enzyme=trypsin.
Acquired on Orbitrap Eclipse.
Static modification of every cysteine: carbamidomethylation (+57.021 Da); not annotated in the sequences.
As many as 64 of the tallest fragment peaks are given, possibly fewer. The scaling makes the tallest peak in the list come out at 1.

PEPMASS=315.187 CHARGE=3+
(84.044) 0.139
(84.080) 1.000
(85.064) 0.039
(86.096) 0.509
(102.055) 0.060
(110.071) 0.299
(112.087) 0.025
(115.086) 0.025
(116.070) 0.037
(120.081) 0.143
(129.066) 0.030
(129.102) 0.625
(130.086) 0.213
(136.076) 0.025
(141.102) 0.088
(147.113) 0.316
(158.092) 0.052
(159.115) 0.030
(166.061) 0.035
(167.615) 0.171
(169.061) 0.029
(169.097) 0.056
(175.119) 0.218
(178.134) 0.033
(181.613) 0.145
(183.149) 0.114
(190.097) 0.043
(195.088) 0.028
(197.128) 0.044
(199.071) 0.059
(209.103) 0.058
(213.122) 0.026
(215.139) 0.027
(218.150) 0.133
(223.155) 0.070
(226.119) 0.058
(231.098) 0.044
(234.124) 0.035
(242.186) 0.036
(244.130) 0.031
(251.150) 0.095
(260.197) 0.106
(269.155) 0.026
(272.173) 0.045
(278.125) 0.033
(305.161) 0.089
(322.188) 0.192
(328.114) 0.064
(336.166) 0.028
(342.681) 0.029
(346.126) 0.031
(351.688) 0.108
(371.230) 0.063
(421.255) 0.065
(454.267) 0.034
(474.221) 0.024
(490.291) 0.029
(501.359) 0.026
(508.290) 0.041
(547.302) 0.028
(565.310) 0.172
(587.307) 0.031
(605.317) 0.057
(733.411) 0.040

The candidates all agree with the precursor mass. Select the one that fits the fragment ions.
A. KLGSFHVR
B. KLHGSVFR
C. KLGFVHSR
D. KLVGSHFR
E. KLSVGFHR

(B)
A count of matched b and y ions gives 3 for A, 7 for B, 3 for C, 4 for D and 3 for E.

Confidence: firm, 99%
Identified fragments: 84.08 (K-NH3 immonium), 86.10 (L/I immonium), 110.07 (H immonium), 112.09 (R-NH3 immonium), 120.08 (F immonium), 158.09 (y1-NH3), 175.12 (y1), 181.61 (b3-NH3^2+), 226.12 (internal-GSV-H2O), 242.19 (b2), 244.13 (internal-GSV), 305.16 (y2-NH3), 322.19 (y2), 342.68 (y6-H2O^2+), 351.69 (y6^2+), 421.26 (y3), 508.29 (y4), 547.30 (y5-H2O), 565.31 (y5)